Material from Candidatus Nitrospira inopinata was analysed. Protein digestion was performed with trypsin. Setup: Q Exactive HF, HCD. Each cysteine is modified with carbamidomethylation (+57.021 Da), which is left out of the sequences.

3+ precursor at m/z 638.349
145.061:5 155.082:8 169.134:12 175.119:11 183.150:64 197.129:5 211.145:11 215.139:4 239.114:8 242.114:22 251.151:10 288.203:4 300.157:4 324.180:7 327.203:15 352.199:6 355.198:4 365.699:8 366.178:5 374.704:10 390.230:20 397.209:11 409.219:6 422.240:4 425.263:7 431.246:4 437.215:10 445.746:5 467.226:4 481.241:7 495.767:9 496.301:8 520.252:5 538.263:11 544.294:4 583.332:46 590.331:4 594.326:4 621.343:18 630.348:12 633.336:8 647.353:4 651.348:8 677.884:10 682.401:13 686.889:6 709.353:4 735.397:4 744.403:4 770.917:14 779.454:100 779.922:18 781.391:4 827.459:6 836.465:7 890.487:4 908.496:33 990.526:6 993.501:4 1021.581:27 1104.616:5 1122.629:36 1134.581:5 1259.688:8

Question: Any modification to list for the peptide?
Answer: No reportable modification.

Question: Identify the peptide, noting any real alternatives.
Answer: SGPIADIHTLEPVSAHIR
Confidence: almost certain
Alternative assignments: -

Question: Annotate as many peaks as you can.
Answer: 145.06: b2, 155.08: internal-GP, 169.13: internal-PV-CO, 175.12: y1, 183.15: internal-PI-CO, 197.13: internal-PV, 211.15: internal-PI, 215.14: internal-TL, 239.11: internal-HT, 242.11: b3, 251.15: internal-IH, 288.20: y2, 300.16: internal-IAD, 327.20: a4, 352.20: internal-IHT, 355.20: b4, 366.18: internal-DIH, 390.23: y7++, 397.21: internal-PIAD, 409.22: internal-SAHI, 425.26: y3, 437.22: internal-ADIH, 445.75: y8-H2O++, 467.23: internal-DIHT, 481.24: internal-HTLE, 496.30: y4, 583.33: y5, 590.33: y16+++, 621.34: y11-H2O++, 630.35: y11++, 647.35: internal-PIADIH, 677.88: y12-H2O++, 682.40: y6, 686.89: y12++, 735.40: y13-H2O++, 744.40: y13++, 770.92: y14-H2O++, 779.45: y7, 779.92: y14++, 827.46: y15-H2O++, 836.47: y15++, 890.49: y8-H2O, 908.50: y8, 1021.58: y9, 1104.62: y10-H2O, 1122.63: y10, 1134.58: b11, 1259.69: y11